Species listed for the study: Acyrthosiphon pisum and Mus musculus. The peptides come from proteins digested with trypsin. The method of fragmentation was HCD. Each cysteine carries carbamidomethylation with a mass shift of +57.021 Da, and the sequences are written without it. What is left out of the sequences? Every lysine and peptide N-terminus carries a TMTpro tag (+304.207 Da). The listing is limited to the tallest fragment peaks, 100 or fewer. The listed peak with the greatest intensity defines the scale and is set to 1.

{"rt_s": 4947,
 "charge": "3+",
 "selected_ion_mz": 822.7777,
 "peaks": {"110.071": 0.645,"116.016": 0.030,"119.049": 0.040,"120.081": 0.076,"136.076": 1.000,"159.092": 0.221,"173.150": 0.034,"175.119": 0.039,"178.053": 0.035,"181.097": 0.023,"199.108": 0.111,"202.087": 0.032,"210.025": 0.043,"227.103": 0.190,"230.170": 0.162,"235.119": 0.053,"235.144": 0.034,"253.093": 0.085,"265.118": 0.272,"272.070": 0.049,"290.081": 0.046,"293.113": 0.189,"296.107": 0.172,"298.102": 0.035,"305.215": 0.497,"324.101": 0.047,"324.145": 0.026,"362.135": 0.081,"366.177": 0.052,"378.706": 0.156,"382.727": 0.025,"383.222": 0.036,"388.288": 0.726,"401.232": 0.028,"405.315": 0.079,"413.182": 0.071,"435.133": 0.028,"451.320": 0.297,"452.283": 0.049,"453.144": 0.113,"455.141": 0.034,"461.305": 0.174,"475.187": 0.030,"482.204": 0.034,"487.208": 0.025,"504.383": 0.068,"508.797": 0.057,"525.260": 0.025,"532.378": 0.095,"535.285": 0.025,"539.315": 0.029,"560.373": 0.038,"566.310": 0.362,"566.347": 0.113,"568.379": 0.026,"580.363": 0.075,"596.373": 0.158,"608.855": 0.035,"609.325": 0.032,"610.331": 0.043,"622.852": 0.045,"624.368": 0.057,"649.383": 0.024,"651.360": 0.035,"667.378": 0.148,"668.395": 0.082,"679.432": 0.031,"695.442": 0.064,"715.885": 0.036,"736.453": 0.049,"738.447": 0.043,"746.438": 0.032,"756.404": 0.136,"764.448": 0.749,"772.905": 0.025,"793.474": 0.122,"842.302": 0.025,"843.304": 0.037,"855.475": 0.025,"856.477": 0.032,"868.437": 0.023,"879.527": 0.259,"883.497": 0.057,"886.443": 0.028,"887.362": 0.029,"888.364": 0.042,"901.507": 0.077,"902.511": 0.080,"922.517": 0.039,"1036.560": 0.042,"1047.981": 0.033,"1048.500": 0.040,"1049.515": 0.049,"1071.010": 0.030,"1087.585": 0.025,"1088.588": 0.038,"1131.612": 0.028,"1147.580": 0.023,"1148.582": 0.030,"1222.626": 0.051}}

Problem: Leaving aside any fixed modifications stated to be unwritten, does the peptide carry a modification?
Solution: No, there is none to report.

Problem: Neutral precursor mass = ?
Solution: The expression (m/z − 1.00728) × 3 evaluates to 2465.311 Da.

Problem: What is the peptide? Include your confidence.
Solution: FSQVLHDIGENEGGIDK (0.99)

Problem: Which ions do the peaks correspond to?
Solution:
- y1, 451.320
- y2, 566.347
- y3, 679.432
- y4, 736.453
- y5, 793.474
- y6, 922.517
- y7, 1036.560
- y9, 1222.626
- b1, 452.283
- b2, 539.315
- b3, 667.378
- b5, 879.527
- b6++, 508.797
- b7, 1131.612
- b7++, 566.310
- b8++, 622.852
- b9++, 651.360
- b10++, 715.885
- b11++, 772.905
- y8-NH3, 1148.582
- int. LHD, 366.177
- immonium H, 110.071
- immonium F, 120.081
- intact tag, 305.215

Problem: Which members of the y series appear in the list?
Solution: y1, y2, y3, y4, y5, y6, y7 and y9.

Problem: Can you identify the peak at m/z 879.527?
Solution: That's b5 at m/z 879.527, in other words the first 5 residues (FSQVL), charge 1+.

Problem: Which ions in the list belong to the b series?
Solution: b1, b2, b3, b5, b6, b7, b8, b9, b10 and b11.

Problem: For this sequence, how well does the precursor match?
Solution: A theoretical m/z of 822.7755 puts the error at +2.6 ppm.